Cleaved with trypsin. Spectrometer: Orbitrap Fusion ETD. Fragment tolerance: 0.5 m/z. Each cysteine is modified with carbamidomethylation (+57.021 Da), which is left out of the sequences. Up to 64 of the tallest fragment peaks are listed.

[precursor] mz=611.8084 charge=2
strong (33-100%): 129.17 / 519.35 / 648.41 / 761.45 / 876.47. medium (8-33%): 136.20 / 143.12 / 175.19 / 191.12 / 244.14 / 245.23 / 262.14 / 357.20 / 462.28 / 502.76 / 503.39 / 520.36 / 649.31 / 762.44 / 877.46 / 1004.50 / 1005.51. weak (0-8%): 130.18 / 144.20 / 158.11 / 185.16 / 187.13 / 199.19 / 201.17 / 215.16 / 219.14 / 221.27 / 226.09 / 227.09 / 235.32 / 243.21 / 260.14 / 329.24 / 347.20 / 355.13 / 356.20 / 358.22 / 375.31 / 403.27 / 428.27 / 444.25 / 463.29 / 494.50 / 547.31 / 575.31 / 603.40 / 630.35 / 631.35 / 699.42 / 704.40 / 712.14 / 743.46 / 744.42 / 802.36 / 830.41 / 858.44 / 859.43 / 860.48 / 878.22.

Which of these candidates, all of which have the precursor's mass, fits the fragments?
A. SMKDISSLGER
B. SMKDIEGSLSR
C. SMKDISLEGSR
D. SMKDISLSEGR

B
Matching the b and y ions to the spectrum gives 11 for A, 15 for B, 11 for C and 10 for D.

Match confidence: 0.99
Fragment matches: y1-NH3 158.11; y1 175.19; a2 191.12; b2-H2O 201.17; b2 219.14; y2-H2O 244.14; y2 262.14; b3-H2O 329.24; b3 347.20; y3-H2O 357.20; y3 375.31; b4 or y4 462.28; y9++ 502.76; y5 519.35; y5 iso1 520.36; a5 547.31; b5 575.31; y6-H2O 630.35; y6-NH3 631.35; y6 648.41; y6 iso1 649.31; b6 704.40; y7 761.45; y7 iso1 762.44; b8-H2O 830.41; y8-H2O 858.44; y8-NH3 859.43; y8-NH3 iso1 860.48; y8 876.47; y8 iso1 877.46; y9 1004.50; y9 iso1 1005.51